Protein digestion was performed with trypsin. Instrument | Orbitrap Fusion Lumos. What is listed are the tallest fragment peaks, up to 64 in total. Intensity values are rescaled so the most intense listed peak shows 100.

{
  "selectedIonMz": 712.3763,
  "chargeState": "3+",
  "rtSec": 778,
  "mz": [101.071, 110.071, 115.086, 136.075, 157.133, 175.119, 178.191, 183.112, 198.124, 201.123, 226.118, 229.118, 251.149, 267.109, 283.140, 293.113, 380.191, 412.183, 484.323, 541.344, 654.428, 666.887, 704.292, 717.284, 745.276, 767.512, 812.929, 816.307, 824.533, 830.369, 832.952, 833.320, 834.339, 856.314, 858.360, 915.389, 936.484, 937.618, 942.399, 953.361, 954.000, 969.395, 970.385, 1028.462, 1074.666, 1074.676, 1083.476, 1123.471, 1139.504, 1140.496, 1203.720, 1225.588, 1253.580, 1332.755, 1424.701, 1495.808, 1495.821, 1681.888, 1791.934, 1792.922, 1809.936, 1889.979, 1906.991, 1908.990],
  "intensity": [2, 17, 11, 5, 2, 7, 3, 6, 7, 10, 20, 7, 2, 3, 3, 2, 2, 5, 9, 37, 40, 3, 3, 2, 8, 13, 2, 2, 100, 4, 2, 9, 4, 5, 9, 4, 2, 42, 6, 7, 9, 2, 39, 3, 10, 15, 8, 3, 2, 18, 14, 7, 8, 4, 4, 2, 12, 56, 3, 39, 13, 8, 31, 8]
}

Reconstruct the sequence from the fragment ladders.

The precursor appears at m/z 712.3763 with charge 3+; its neutral mass is 2134.107 Da.

y series, read from the C-terminus, beginning at water plus a proton (19.018):
y1 175.119: +156.101 = R
y(n) 484.323: +309.204 = unidentified residues
y(n) 541.344: +57.021 = G
y(n) 654.428: +113.084 = L/I
y(n) 767.512: +113.084 = L/I
y(n) 824.533: +57.021 = G
y(n) 937.618: +113.085 = L/I
y(n) 1074.676: +137.058 = H
y(n) 1203.720: +129.044 = E
y(n) 1332.755: +129.035 = E
y(n) 1495.821: +163.066 = Y
y(n) 1681.888: +186.067 = a gap consistent with W, or A + D, or E + G
y(n) 1809.936: +128.048 = Q
y(n) 1906.991: +97.055 = P
Last y ion to whole peptide (MH+): 228.12 = a gap consistent with D + L/I, or E + V

From these steps alone: <gap 228.12>PQ<gap 186.067>YEEHLGLLG<gap 309.204>R. Any L could be I.

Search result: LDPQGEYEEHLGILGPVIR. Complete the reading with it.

- LD: calculated 228.111, observed 228.12
- GE: calculated 186.064, observed 186.067
- PVI: calculated 309.205, observed 309.204
Its calculated mass is 2134.106 Da, and the precursor gives 2134.107.

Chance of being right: 0.99
Fragment ions:
- y8, 824.533
- y15, 1681.888
- y9, 937.618
- y6, 654.428
- y16-NH3, 1792.922
- y5, 541.344
- y17, 1906.991
- int PQ, 226.118
- H immonium, 110.071
- y10, 1074.676
- y11, 1203.720
- y7, 767.512
- y16, 1809.936
- y13, 1495.821
- a2, 201.123
- y17++, 954.000
- y4, 484.323
- y17-NH3, 1889.979
- y1, 175.119
- b2, 229.118
- int PQ-CO, 198.124
- int PQGE, 412.183
- Y immonium, 136.075
- y12, 1332.755
- int PQG, 283.140
- y12++, 666.887
- y16-H2O, 1791.934
- int EH, 267.109
- int PQGEYE, 704.292
- int EY, 293.113
- Q immonium, 101.071
- y14++, 812.929
- int HL, 251.149
- int EHL, 380.191